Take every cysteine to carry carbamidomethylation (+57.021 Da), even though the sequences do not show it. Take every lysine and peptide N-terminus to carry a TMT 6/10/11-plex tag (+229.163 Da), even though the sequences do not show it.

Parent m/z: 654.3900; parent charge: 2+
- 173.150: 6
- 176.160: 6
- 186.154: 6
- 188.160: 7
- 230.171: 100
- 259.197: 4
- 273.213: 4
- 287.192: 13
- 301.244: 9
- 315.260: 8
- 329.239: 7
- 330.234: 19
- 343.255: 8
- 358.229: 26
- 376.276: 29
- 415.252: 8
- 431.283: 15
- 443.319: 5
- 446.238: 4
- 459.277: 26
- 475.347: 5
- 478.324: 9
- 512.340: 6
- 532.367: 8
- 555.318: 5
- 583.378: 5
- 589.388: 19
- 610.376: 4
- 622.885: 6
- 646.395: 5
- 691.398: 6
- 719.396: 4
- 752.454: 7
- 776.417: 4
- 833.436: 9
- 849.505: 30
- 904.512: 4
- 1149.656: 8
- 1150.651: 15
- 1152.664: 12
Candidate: GATPYGGVK
Confidence: near certain
Other candidates: -
Mods: only the fixed ones | Formula: C54[13C]8H100N12[15N]2O16 | Error: +0.3 ppm | Bonds covered: 8 of 8 | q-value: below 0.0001 | Protein match: Acetyl-CoA acetyltransferase, mitochondrial (Acat1, Q8QZT1) | Species: Mus musculus | Neutral mass: 1306.765 Da | Order not fixed by the main ion series: none
Annotation: 230.171 cleaved tag, 259.197 a1, 287.192 b1, 330.234 a2, 358.229 b2, 376.276 y1, 431.283 a3, 459.277 b3, 475.347 y2, 532.367 y3, 589.388 y4, 691.398 a5, 719.396 b5, 752.454 y5, 776.417 b6, 833.436 b7, 849.505 y6

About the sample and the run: Biological source: Mus musculus. Sample details: material: skeletal muscle. The proteins had been digested by trypsin. The mass spectrometer was Q Exactive HF.